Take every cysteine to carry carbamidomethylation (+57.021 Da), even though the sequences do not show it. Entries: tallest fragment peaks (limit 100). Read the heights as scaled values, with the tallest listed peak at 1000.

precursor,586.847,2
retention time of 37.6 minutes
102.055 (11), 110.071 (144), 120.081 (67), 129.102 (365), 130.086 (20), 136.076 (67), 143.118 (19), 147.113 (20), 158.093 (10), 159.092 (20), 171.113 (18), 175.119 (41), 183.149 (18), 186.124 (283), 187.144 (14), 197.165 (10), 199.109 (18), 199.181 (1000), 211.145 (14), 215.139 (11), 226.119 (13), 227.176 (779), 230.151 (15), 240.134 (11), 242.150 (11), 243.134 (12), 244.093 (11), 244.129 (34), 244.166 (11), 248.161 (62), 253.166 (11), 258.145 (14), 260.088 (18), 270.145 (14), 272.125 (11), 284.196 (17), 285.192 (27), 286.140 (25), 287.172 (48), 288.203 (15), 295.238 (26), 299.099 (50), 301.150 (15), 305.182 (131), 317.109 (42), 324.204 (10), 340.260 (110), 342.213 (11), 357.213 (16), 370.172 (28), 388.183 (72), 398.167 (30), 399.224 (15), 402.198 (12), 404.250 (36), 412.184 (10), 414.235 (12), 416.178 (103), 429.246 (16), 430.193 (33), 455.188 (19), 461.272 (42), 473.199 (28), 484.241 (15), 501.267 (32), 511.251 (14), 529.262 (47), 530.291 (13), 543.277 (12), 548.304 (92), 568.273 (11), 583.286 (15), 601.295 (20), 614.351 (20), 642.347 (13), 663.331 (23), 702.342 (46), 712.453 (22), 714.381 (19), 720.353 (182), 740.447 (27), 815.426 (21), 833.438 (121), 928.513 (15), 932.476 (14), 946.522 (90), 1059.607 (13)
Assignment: LLLIGDSGVGKT - 0.99
Cleavages seen: 10 of 11
Neutral mass: 1171.679 Da
Order not shown by the fragments: K11-T12
Labelled peaks: 248.16 y2, 305.18 y3, 404.25 y4, 461.27 y5, 548.30 y6, 663.33 y7, 720.35 y8, 833.44 y9, 946.52 y10, 1059.61 y11, 227.18 b2, 340.26 b3, 102.06 y1-H2O, 230.15 y2-H2O, 287.17 y3-H2O, 530.29 y6-H2O, 702.34 y8-H2O, 815.43 y9-H2O, 928.51 y10-H2O, 199.18 a2, 143.12 IG-CO internal, 171.11 IG internal, 186.12 GK internal, 226.12 SGV-H2O internal, 244.13 SGV internal, 260.09 GDS internal, 284.20 LIG internal, 285.19 VGK internal, 286.14 IGD internal, 301.15 SGVG internal, 317.11 GDSG internal, 342.21 GVGK internal, 399.22 LIGD internal

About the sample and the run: The sample was sourced from Homo sapiens. Sample details: clinical group: histologically normal; time: adult; material: B cells; extract: basic reversed-phase peptide fractionation; method: basic reversed-phase fractionation, LTQ Orbitrap Velos; fraction: 17. Fragmentation was carried out by HCD.